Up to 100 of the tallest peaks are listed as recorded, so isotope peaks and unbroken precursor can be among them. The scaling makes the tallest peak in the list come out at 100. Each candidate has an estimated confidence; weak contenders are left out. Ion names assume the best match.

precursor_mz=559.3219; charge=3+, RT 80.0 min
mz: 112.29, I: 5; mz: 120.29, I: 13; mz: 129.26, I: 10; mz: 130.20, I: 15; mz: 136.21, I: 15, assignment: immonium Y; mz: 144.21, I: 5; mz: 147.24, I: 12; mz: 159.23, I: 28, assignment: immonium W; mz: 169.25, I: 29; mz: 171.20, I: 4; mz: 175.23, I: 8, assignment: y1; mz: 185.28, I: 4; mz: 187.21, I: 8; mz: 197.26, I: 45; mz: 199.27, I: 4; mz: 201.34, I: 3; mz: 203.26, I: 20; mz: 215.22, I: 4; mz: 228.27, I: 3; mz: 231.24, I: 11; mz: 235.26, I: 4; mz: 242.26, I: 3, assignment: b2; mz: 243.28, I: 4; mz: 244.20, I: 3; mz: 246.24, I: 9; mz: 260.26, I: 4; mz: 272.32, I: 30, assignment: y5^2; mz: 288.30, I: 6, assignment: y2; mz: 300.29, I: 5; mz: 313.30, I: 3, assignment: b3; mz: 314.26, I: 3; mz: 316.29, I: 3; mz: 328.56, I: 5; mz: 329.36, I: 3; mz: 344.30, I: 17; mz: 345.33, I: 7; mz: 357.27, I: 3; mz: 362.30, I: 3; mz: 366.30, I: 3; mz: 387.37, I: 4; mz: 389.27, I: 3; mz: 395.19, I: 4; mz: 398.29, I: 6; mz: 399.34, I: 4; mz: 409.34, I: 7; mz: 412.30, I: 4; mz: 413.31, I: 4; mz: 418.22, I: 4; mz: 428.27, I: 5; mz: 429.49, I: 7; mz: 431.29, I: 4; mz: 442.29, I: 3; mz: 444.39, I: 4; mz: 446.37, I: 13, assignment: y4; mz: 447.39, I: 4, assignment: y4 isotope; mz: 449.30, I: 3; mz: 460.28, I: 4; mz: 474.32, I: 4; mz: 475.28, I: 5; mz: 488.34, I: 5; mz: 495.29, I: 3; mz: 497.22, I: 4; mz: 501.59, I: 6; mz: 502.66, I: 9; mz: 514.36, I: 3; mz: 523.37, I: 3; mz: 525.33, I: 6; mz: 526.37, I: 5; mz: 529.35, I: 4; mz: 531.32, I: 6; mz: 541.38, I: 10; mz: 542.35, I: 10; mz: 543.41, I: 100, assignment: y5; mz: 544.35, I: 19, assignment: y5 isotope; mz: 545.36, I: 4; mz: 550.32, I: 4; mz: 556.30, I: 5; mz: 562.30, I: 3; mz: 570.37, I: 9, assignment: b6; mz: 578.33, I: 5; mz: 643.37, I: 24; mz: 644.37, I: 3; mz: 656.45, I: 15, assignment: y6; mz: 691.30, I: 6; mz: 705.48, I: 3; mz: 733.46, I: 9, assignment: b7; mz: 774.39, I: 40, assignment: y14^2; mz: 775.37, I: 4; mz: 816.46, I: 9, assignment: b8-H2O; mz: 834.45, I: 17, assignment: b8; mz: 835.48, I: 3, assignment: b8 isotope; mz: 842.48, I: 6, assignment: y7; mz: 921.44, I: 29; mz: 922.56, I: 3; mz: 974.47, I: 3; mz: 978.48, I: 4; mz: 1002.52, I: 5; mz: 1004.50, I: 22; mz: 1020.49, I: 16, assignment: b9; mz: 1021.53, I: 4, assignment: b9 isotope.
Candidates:
1. KLASGLYTWLPTGLR (99%)
Elemental formula: C79H126N20O20
Theoretical neutral mass: 1674.9457 Da
Mass error: -1.1 ppm
Precursor neutral mass: 1674.944 Da
Stretches of unproven order: S4-L6, T12-G13

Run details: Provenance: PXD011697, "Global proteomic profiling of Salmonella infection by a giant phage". Sample organism: Salmonella phage SPN3US. Experimental condition: material: cells; medium: M9CA medium with glucose. Protease for the digest: trypsin. MS/MS acquired on Orbitrap Fusion Lumos. Expect fragment mass errors of up to 0.5 m/z.